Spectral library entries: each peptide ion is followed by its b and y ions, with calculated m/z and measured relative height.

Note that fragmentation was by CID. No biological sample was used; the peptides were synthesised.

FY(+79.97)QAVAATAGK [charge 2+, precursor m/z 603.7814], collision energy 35
204.1343	4	y2+
275.1714	5	y3+
309.1845	1	y7++
344.7030	3	y8++
376.2191	17	y4+
391.1053	31	b2+
408.7323	3	y9++
447.2562	21	y5+
518.2933	100	y6+
519.1639	36	b3+
590.2010	24	b4+
617.3617	25	y7+
688.3988	32	y8+
689.2695	30	b5+
760.3066	8	b6+
816.4574	32	y9+
831.3437	9	b7+
932.3914	4	b8+
1003.4285	2	b9+
1059.4871	6	y10+
1060.4500	4	b10+

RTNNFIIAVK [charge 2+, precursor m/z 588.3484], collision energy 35
246.1812	25	y2+
258.1561	3	b2+
272.1969	3	y5++
317.2183	28	y3+
345.7311	4	y6++
372.1990	4	b3+
373.7008	14	b6++
402.7525	4	y7++
430.3024	68	y4+
459.7740	11	y8++
465.7614	28	b8++
486.2419	10	b4+
510.2979	4	y9++
515.2957	8	b9++
543.3865	33	y5+
633.3104	17	b5+
690.4549	7	y6+
746.3944	71	b6+
804.4978	6	y7+
859.4785	62	b7+
918.5407	4	y8+
930.5156	100	b8+
1019.5884	6	y9+
1029.5840	89	b9+

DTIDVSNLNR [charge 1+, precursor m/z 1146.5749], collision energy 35
402.2459	2	y3+
445.1929	1	b4+
516.2889	2	y4+
544.2613	2	b5+
603.3209	3	y5+
702.3893	100	y6+
817.4163	3	y7+
858.4203	5	b8+
930.5003	2	y8+
1031.5480	84	y9+

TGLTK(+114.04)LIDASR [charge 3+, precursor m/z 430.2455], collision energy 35
159.0764	2	b2+
224.6112	3	y4++
262.1510	5	y2+
272.1605	6	b3+
281.1532	13	y5++
308.1767	1	b5++
333.1881	17	y3+
337.6952	4	y6++
364.7187	12	b6++
373.2082	10	b4+
421.2607	38	b7++
448.2150	100	y4+
458.7642	4	y7++
478.7742	9	b8++
509.2880	19	y8++
514.2928	5	b9++
557.8088	2	b10++
561.2991	21	y5+
565.8300	15	y9++
594.3408	3	y10++
615.3461	5	b5+
674.3832	3	y6+
728.4301	25	b6+
841.5142	2	b7+

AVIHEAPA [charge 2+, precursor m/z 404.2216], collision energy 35
171.1128	4	b2+
187.1077	65	y2+
311.1714	2	b6++
359.6978	38	b7++
387.1874	1	y4+
421.2558	1	b4+
524.2463	2	y5+
550.2984	2	b5+
621.3355	100	b6+
637.3304	16	y6+

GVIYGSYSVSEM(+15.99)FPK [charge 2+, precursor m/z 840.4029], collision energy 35
244.1656	5	y2+
270.1812	10	b3+
391.2340	19	y3+
433.2445	6	b4+
490.2660	8	b5+
538.2694	17	y4+
577.2980	12	b6+
595.7736	10	y10++
624.2843	3	y11++
667.3120	28	y5+
705.8159	87	y12++
740.3614	23	b7+
754.3440	100	y6+
762.3580	32	y13++
811.8922	15	y14++
827.3934	15	b8+
853.4124	33	y7+
926.4618	19	b9+
940.4445	96	y8+
1013.4938	13	b10+
1103.5078	37	y9+
1142.5364	6	b11+
1190.5398	28	y10+
1247.5613	64	y11+
1289.5718	22	b12+
1410.6246	20	y12+
1436.6403	21	b13+
1533.6930	3	b14+

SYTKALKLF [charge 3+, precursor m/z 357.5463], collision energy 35
166.0863	4	y1+
240.6263	1	b4++
251.1026	14	b2+
260.6783	3	y4++
279.1703	2	y2+
296.1969	5	y5++
352.1503	56	b3+
407.2653	3	y3+
410.7682	100	y7++
453.2764	5	b8++
492.2999	18	y8++
520.3494	3	y4+
591.3865	5	y5+

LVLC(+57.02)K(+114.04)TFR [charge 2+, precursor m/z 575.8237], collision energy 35
175.1190	2	y1+
213.1598	10	b2+
322.1874	6	y2+
326.2438	4	b3+
413.2054	6	y5++
423.2350	8	y3+
469.7475	100	y6++
486.2745	2	b4+
519.2817	14	y7++
665.3729	13	y4+
728.4124	4	b5+
825.4036	22	y5+
829.4600	4	b6+
938.4877	35	y6+
976.5284	5	b7+

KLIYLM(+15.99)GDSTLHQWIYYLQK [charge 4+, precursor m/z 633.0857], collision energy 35
242.1863	2	b2+
316.2125	1	b5++
355.2704	15	b3+
357.6947	9	y5++
388.2554	3	y3+
389.7302	34	b6++
414.2367	2	y6++
418.2409	3	b7++
475.7544	9	b8++
498.2697	2	y11+++
506.2658	1	b13+++
518.3337	16	b4+
519.2704	10	b9++
527.2805	4	y12+++
551.3188	9	y4+
565.6227	2	y13+++
568.2922	8	b14+++
569.7943	3	b10++
571.3057	2	y8++
584.6299	7	y14+++
605.9869	11	b15+++
639.8351	2	y9++
660.3414	2	b16+++
671.3364	13	y16+++
696.3771	7	y10++
714.3821	31	y5+
725.6909	24	y17+++
746.9010	12	y11++
752.3905	2	b18+++
758.8951	2	b13++
763.3855	10	y18+++
778.4532	6	b6+
790.4170	35	y12++
795.0767	2	b19+++
801.0802	2	y19+++
827.4662	6	y6+
835.4746	4	b7+
847.9305	12	y13++
851.9347	27	b14++
876.4412	100	y14++
908.4767	13	b15++
950.5016	12	b8+
990.0084	4	b16++
1006.5009	1	y16++
1013.5455	1	y7+
1071.5400	1	b17++